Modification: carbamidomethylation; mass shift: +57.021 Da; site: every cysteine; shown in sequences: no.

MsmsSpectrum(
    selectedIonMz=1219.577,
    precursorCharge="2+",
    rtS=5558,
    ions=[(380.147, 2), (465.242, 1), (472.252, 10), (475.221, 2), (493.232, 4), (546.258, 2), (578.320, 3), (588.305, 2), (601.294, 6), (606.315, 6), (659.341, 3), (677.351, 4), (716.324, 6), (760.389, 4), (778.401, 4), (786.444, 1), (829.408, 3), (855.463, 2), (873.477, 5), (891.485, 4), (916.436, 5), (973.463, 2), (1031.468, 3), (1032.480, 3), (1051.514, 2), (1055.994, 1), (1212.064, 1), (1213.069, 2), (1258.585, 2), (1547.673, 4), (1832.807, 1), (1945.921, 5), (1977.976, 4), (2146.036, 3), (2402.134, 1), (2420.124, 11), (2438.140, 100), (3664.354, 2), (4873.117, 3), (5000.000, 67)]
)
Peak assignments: y4 = 472.252, y5 = 601.294, y6 = 716.324, y7 = 829.408, y8 = 916.436, y9 = 1031.468, y11 = 1258.585, y13 = 1547.673, y17 = 1945.921, y17++ = 973.463, y19 = 2146.036, b3 = 380.147, b4 = 493.232, b5 = 606.315, b6 = 677.351, b7 = 778.401, b8 = 891.485, b9 = 1051.514, b4-H2O = 475.221, b5-H2O = 588.305, b6-H2O = 659.341, b7-H2O = 760.389, b8-H2O = 873.477, a5 = 578.320, precursor = 2438.140, y9 13C = 1032.480
Candidates:
1. YESIIATLCENLDSLDEPEAR (confidence 0.99)
Mods: only the fixed ones | Elemental formula: C103H164N26O40S | Calculated mass: 2437.1319 Da | Residues whose order the peaks leave open: Y1-E2, N11-L12, P18-R21

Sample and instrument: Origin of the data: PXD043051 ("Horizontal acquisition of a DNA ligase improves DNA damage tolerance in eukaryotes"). The sample was obtained from Adineta vaga. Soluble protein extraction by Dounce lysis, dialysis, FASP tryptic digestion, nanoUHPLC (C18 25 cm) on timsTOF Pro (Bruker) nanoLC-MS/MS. Digestion enzyme: trypsin. The measurements were made on timsTOF Pro.